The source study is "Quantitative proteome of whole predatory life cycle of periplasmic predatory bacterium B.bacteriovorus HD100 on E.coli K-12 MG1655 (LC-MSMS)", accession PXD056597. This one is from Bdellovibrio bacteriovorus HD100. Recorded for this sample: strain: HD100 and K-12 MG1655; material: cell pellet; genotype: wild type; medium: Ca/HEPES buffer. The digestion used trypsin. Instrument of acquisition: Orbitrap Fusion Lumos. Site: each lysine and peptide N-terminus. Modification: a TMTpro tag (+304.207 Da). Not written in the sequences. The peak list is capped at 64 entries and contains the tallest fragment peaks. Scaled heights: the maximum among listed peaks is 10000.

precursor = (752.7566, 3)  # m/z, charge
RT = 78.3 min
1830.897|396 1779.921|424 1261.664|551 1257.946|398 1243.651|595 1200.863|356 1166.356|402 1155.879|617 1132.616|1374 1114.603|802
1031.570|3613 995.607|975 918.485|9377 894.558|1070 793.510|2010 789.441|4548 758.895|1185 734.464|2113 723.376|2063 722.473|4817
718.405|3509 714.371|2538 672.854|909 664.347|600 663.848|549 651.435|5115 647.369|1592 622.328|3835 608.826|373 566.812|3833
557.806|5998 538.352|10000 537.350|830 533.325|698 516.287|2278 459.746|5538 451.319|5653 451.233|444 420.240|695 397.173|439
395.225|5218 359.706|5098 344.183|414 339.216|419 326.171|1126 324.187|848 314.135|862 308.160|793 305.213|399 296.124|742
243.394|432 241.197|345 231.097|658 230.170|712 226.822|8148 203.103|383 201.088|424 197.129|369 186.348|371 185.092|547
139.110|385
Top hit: DLNAAELTETTAALSK (almost certain)
PTMs: only the fixed ones; Molecular formula: C85[13C]14H168N20[15N]4O34; Mass error: -1.2 ppm; Backbone bonds with an ion: 15 of 15; Protein: DUF4142 domain-containing protein (Bd0172, Q6MRB8); Location: 149-164; Organism: Bdellovibrio bacteriovorus; Neutral mass: 2255.248 Da
Marked peaks:
| m/z | ion |
|---|---|
| 538.352 | y2 |
| 918.485 | b6 |
| 451.319 | y1 |
| 651.435 | y3 |
| 722.473 | y4 |
| 789.441 | b5 |
| 1031.570 | b7 |
| 718.405 | b4 |
| 793.510 | y5 |
| 647.369 | b3 |
| 1132.616 | b8 |
| 326.171 | int(ELT-H2O) |
| 894.558 | y6 |
| 995.607 | y7 |
| 1114.603 | b8-H2O |
| 533.325 | b2 |
| 420.240 | b1 |
| 231.097 | int(TE) |
| 1243.651 | b9-H2O |
| 1261.664 | b9 |
| 185.092 | int(TT-H2O) |
| 201.088 | int(AE) |
| 344.183 | int(ELT) |
| 305.213 | cleaved tag |
| 203.103 | int(TT) |